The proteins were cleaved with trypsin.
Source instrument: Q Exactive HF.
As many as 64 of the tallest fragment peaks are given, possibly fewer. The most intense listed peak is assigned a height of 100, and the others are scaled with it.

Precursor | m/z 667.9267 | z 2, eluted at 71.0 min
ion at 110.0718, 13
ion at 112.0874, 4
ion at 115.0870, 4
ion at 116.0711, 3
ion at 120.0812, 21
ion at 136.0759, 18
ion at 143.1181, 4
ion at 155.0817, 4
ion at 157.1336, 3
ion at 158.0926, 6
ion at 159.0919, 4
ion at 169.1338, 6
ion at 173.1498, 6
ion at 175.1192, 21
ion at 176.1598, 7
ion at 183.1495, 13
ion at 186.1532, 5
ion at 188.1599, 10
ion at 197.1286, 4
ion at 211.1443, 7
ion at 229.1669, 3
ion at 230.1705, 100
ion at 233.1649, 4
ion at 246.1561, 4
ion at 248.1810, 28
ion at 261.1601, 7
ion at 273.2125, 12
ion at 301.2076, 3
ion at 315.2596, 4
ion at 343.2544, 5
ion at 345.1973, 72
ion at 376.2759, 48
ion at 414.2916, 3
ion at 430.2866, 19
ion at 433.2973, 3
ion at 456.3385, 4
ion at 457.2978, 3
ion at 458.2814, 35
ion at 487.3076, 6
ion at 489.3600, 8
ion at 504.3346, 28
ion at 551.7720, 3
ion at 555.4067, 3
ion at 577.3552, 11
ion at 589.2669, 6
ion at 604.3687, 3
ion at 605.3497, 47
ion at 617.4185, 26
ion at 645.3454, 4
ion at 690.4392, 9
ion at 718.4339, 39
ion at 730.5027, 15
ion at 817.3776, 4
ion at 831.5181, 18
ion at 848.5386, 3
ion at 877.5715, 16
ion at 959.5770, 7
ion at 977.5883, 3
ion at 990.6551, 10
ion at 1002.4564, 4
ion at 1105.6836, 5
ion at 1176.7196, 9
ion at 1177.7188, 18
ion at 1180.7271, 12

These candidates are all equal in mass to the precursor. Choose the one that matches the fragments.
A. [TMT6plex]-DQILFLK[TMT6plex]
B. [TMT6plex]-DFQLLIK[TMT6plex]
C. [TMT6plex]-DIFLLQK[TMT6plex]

Which one? C, [TMT6plex]-DIFLLQK[TMT6plex]. In terms of matched b and y ions, the counts are 5 for A, 5 for B and 12 for C.

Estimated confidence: 0.99
Fragment matches: 120.0812 -> imm F | 230.1705 -> intact tag | 233.1649 -> int IF-CO | 261.1601 -> int IF | 345.1973 -> b1 | 376.2759 -> y1 | 430.2866 -> a2 | 458.2814 -> b2 | 487.3076 -> y2-NH3 | 504.3346 -> y2 | 577.3552 -> a3 | 605.3497 -> b3 | 617.4185 -> y3 | 690.4392 -> a4 | 718.4339 -> b4 | 730.5027 -> y4 | 831.5181 -> b5 | 877.5715 -> y5 | 959.5770 -> b6 | 990.6551 -> y6